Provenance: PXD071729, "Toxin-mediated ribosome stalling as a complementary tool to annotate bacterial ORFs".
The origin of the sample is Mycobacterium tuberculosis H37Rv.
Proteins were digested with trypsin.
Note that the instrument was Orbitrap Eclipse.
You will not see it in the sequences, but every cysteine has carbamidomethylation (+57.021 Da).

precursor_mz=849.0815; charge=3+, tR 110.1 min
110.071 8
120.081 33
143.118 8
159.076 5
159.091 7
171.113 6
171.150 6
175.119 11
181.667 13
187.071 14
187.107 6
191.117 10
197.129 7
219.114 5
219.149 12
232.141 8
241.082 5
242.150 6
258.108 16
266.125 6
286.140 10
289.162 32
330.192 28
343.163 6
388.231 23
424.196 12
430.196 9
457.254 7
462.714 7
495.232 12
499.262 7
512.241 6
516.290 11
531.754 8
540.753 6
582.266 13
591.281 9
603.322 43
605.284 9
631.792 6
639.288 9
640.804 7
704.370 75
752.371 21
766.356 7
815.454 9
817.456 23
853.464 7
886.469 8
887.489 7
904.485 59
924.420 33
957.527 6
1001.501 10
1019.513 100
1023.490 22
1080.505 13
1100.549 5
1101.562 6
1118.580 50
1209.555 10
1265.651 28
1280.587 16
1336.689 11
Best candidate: GTHQASGLGDVGEAFVDSLTSQVGGR, 99%
Modified residues: none; Residues the ladder does not order: G1-T2, H3-Q4, G9-D10
Peak assignments: imm(H) at 110.07, imm(F) at 120.08, internal GL-28 at 143.12, b2 at 159.08, internal GL at 171.11, y1 at 175.12, internal GE at 187.07, internal AF-28 at 191.12, internal AF at 219.11, y2 at 232.14, internal GEA at 258.11, internal HQ at 266.13, internal LGD at 286.14, y3 at 289.16, internal GLGD at 343.16, y4 at 388.23, b4 at 424.20, b10(2+) at 462.71, b5 at 495.23, y5-17 at 499.26, b11(2+) at 512.24, y5 at 516.29, b12-18(2+) at 531.75, b12(2+) at 540.75, b6 at 582.27, y6 at 603.32, b13(2+) at 605.28, b14-18(2+) at 631.79, b7 at 639.29, b14(2+) at 640.80, y7 at 704.37, b8 at 752.37, y8 at 817.46, y9-18 at 886.47, y9 at 904.49, b10 at 924.42, y10-18 at 1001.50, y10 at 1019.51, b11 at 1023.49, b12 at 1080.51, y11-17 at 1101.56, y11 at 1118.58, b13 at 1209.56, y12 at 1265.65, b14 at 1280.59, y13 at 1336.69